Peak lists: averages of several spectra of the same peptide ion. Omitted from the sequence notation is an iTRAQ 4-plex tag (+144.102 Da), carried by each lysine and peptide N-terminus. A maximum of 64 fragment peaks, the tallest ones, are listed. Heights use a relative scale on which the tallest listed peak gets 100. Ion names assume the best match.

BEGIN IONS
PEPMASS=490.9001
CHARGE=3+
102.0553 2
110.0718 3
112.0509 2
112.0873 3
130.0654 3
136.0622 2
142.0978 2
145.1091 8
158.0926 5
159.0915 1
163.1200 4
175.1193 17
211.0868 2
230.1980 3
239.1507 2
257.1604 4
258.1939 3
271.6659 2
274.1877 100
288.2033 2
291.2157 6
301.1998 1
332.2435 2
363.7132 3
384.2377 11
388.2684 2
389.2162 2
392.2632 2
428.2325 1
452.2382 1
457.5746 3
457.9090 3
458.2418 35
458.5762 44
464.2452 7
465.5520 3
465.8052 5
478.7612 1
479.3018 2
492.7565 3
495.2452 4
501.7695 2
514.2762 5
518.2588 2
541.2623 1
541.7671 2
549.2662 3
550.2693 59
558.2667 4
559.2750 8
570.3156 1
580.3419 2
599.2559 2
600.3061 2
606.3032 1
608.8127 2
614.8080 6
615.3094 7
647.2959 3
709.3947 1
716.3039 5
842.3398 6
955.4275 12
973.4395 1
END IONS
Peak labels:
175.1193 → y1 +R
274.1877 → y2 +V
389.2162 → y3 +D
518.2588 → y4 +E
647.2959 → y5 +E
495.2452 → y7 2+ +WR
258.1939 → b1 +L
599.2559 → b8 2+
158.0926 → y1-NH3
257.1604 → y2-NH3
558.2667 → y9-H3PO4 2+
384.2377 → b3-H3PO4
570.3156 → b4-H3PO4
363.7132 → b5-H3PO4 2+
428.2325 → b6-H3PO4 2+
492.7565 → b7-H3PO4 2+
550.2693 → b8-H3PO4 2+
230.1980 → a1
458.2418 → parent-H3PO4 3+
102.0553 → imm E
112.0873 → imm R-NH3
159.0915 → imm W
145.1091 → tag ion
458.5762 → parent-H3PO4 3+ isotope
Peptide call: LGS(ph)WREEDVR
Estimated confidence: 99%
Modifications: phosphorylation on S3
Formula: C57[13C]3H96N18[15N]O22P
Theoretical neutral mass: 1469.6786 Da
Explained intensity: 72%
Cleavages seen: 7 of 9
Protein's organism: Mus musculus
Residues the ladder does not order: G2-S3, W4-R5

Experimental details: The biological material was derived from Mus musculus. Fragmentation technique: HCD.